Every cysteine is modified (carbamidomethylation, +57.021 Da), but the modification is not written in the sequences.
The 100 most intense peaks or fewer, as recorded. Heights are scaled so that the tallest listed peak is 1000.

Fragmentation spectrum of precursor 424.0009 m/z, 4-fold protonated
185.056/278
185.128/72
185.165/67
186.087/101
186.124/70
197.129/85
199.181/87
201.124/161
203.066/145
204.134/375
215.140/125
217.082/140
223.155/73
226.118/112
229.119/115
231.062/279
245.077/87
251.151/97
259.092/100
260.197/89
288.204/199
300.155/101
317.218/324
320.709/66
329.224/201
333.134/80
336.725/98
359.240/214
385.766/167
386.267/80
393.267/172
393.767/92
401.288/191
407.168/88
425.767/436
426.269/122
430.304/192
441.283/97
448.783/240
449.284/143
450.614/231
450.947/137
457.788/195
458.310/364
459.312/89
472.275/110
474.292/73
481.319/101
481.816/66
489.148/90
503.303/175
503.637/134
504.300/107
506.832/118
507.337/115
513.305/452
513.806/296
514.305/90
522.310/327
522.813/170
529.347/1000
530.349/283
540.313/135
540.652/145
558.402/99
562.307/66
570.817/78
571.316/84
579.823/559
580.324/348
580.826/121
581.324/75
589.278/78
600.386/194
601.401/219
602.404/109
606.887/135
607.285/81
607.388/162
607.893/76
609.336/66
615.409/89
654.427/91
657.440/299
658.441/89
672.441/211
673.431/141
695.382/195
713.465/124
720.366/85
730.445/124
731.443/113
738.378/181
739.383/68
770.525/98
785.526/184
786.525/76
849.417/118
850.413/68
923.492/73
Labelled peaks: 529.347 (y5) | 458.310 (y4) | 657.440 (y6) | 530.349 (y5 isotope) | 450.614 (y12^3) | 359.240 (y3) | 329.224 (y6^2) | 288.204 (y2) | 503.303 (y14^3) | 385.766 (y7^2) | 607.388 (y11^2 isotope) | 450.947 (y12^3 isotope) | 606.887 (y11^2) | 503.637 (y14^3 isotope) | 506.832 (y9^2) | 507.337 (y9^2 isotope) | 186.087 (b2) | 770.525 (y7) | 441.283 (y4-NH3) | 459.312 (y4 isotope) | 658.441 (y6 isotope) | 386.267 (y7^2 isotope) | 607.893 (y11^2 2nd isotope) | 474.292 (y13^3) | 609.336 (b12-H2O^2) | 320.709 (y6-NH3^2)
Possible sequences:
1. GQSAHSLLEIKAVALR (prob. 0.99)
PTMs: none; Formula: C74H129N23O22; Monoisotopic mass: 1691.9683 Da; Precursor mass error: +3.7 ppm; Intensity explained: 30%; Protein: Fibroblast growth factor 19 (FGF19, O95750); Position in protein: 73-88; Residues the ladder does not order: G1-Q2, S6-L7, L8-E9, L15-R16

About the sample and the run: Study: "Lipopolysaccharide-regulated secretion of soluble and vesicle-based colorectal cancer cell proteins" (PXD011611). The sample was taken from Homo sapiens. Sample details: health: colorectal cancer. Protein cleavage by trypsin. Instrument: Q Exactive (fragmentation by HCD).